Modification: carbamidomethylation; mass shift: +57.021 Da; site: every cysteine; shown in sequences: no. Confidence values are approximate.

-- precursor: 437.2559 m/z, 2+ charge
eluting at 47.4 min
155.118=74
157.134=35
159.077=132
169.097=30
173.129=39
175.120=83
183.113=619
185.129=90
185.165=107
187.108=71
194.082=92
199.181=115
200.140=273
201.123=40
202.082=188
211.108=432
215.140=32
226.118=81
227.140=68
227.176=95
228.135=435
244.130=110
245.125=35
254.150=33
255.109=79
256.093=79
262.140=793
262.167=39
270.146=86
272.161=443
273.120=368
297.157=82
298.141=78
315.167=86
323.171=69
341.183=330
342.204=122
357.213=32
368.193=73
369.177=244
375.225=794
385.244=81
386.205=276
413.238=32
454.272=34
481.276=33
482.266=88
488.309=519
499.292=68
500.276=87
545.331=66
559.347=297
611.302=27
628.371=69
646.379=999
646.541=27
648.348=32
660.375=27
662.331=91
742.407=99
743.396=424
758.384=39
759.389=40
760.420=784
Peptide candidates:
  LNSALLDK, 99%
Modifications: none | Molecular formula: C38H68N10O13 | Matched intensity: 78% | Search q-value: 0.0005 | Measured neutral mass: 872.497 Da | Order not shown by the fragments: D7-K8
Interpreted peaks:
155.118=74 ?
157.134=35 internal AL-CO
159.077=132 internal SA
169.097=30 ?
173.129=39 ?
175.120=83 ?
183.113=619 ?
185.129=90 internal AL
185.165=107 ?
187.108=71 ?
194.082=92 ?
199.181=115 internal LL-CO
200.140=273 a2
201.123=40 ?
202.082=188 internal NS
211.108=432 b2-NH3
215.140=32 ?
226.118=81 ?
227.140=68 ?
227.176=95 internal LL
228.135=435 b2
244.130=110 y2-H2O
245.125=35 ?
254.150=33 internal SAL-H2O
255.109=79 internal NSA-H2O
256.093=79 ?
262.140=793 y2
262.167=39 ?
270.146=86 ?
272.161=443 internal SAL
273.120=368 internal NSA
297.157=82 b3-H2O
298.141=78 b3-NH3
315.167=86 b3
323.171=69 ?
341.183=330 ?
342.204=122 internal LLD
357.213=32 y3-H2O
368.193=73 b4-H2O
369.177=244 b4-NH3
375.225=794 y3
385.244=81 internal SALL
386.205=276 b4
413.238=32 internal ALLD
454.272=34 ?
481.276=33 b5-H2O
482.266=88 b5-NH3
488.309=519 y4
499.292=68 b5
500.276=87 ?
545.331=66 ?
559.347=297 y5
611.302=27 ?
628.371=69 y6-H2O
646.379=999 y6
646.541=27 ?
648.348=32 ?
660.375=27 ?
662.331=91 ?
742.407=99 y7-H2O
743.396=424 y7-NH3
758.384=39 ?
759.389=40 ?
760.420=784 y7

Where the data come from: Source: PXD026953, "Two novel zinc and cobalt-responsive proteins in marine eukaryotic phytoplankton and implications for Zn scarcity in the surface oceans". Sample conditions: organism: Thalassiosira pseudonana; strain: CCMP1335; material: whole cells; treatment: cobalt added (no zinc); time: log phase; medium: EDTA-buffered trace metal seawater medium. Enzymatic digestion was performed using trypsin. MS used: Q Exactive.